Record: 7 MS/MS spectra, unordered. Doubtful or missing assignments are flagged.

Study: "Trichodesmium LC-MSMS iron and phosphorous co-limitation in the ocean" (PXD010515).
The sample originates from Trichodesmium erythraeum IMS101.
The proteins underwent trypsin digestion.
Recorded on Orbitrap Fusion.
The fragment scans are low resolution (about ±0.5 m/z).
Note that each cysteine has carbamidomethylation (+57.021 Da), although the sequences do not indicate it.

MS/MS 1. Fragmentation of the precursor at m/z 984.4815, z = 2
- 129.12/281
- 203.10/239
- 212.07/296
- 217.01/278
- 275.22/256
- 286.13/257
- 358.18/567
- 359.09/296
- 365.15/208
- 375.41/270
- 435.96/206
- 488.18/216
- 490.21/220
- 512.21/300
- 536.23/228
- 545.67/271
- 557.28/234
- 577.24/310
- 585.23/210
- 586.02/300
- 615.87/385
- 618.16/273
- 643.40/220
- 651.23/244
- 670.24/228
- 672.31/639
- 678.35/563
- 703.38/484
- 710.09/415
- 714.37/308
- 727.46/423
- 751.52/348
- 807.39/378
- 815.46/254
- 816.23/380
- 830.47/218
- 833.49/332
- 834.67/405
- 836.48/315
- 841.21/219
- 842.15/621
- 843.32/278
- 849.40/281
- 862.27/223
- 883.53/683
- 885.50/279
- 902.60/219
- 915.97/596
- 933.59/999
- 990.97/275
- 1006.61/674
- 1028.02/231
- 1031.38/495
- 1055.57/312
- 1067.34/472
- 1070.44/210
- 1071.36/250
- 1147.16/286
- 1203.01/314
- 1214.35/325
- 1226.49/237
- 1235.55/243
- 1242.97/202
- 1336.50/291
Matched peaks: nothing assigned
Top hit: no peptide assigned

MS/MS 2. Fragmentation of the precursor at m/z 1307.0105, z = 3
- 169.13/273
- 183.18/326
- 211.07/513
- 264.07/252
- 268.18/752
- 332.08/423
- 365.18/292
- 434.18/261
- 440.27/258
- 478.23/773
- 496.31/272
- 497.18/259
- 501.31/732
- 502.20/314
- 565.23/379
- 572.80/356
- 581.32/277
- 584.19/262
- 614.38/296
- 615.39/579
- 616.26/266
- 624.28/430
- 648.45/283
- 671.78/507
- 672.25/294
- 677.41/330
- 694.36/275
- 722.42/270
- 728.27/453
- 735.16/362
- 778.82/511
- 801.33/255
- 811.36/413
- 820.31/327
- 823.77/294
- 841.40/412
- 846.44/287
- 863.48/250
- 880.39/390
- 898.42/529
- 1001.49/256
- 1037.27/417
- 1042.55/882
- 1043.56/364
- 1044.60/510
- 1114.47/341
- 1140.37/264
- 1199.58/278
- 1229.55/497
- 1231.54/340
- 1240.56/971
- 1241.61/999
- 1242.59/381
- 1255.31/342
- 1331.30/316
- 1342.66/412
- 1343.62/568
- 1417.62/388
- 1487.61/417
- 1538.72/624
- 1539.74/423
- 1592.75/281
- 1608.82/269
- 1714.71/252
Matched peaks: nothing assigned
Top hit: not identified

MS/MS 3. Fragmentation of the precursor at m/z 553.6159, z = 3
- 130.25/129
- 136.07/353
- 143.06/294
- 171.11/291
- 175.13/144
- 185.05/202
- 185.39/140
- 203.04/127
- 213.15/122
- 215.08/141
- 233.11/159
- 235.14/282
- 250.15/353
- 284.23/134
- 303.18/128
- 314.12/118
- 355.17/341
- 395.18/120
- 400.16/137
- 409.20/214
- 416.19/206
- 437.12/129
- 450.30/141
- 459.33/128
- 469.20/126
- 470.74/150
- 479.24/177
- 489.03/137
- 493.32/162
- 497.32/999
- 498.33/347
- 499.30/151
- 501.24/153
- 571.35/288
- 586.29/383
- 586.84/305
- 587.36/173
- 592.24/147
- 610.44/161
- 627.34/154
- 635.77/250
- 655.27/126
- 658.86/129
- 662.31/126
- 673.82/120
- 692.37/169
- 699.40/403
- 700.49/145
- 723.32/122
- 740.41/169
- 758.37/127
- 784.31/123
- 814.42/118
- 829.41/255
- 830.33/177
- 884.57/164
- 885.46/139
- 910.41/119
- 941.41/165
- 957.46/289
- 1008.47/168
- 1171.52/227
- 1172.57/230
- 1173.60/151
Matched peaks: nothing assigned
Top hit: unidentified

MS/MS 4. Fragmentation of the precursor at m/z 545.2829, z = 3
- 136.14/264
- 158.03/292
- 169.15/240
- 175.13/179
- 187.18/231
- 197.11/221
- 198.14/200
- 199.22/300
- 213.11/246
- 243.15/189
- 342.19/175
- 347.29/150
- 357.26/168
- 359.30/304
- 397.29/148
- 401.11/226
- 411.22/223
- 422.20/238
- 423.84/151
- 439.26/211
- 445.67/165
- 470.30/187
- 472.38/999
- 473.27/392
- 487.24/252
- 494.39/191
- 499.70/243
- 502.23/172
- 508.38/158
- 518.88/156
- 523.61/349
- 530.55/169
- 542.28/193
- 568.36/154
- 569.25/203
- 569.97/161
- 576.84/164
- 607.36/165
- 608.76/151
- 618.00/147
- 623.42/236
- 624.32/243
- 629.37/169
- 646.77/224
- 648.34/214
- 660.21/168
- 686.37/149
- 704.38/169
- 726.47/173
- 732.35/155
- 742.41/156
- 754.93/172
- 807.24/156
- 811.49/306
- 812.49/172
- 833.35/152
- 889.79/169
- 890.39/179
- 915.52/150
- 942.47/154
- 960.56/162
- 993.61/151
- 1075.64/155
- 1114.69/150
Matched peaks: nothing assigned
Top hit: no reliable match

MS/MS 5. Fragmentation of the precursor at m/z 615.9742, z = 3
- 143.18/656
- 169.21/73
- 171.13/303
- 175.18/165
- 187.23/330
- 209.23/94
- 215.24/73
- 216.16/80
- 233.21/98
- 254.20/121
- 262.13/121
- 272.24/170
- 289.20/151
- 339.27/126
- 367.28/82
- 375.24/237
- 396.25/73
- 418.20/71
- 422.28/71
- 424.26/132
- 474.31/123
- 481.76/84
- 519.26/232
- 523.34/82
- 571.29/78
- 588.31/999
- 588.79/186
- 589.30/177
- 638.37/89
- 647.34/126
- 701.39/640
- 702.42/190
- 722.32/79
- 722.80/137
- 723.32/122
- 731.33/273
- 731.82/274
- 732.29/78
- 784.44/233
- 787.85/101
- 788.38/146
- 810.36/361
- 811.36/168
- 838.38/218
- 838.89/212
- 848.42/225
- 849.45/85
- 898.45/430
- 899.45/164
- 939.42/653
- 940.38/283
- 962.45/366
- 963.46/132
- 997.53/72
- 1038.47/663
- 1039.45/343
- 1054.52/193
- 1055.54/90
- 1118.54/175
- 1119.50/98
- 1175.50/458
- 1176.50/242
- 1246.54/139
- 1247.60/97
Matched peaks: nothing assigned
Top hit: none found

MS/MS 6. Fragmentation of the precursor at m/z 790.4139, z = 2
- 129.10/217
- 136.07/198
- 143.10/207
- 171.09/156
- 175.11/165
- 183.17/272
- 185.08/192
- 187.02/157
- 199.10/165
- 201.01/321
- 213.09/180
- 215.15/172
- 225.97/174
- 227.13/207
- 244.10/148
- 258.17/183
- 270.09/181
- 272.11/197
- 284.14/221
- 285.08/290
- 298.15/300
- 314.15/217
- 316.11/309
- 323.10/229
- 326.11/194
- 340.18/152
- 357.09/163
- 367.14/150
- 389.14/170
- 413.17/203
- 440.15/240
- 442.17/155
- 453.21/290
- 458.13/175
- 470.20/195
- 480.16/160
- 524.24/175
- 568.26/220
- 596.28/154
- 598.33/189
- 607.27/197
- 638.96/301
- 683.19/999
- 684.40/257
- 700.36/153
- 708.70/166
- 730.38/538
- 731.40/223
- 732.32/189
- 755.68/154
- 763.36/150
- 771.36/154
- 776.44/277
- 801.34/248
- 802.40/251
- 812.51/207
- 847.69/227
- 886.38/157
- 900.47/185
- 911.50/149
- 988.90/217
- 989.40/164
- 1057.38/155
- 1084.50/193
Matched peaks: nothing assigned
Top hit: none found

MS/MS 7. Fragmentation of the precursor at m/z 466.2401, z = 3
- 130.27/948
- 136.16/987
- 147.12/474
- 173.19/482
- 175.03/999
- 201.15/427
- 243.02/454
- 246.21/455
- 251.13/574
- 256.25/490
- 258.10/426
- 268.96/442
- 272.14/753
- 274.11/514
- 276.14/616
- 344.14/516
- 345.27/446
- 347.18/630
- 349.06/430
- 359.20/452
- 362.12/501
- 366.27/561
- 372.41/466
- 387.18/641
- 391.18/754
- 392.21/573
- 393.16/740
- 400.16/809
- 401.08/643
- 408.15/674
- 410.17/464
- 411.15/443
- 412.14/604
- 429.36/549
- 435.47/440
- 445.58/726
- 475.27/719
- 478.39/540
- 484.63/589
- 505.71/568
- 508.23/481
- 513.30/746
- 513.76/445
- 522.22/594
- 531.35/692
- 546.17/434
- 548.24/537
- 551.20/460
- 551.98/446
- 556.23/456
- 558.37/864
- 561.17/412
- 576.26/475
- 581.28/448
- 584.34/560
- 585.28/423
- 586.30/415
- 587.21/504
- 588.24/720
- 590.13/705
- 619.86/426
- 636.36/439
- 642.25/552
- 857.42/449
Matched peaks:
147.12 y1+
429.36 y3+
558.37 y4+
393.16 y7++
513.76 y9++
258.10 b2+
Top hit: EQIIKGGLET[Phospho]TK, 0.20 or EQIIKGGLETT[Phospho]K, 0.15 or something else, 0.65
Localization is not certain.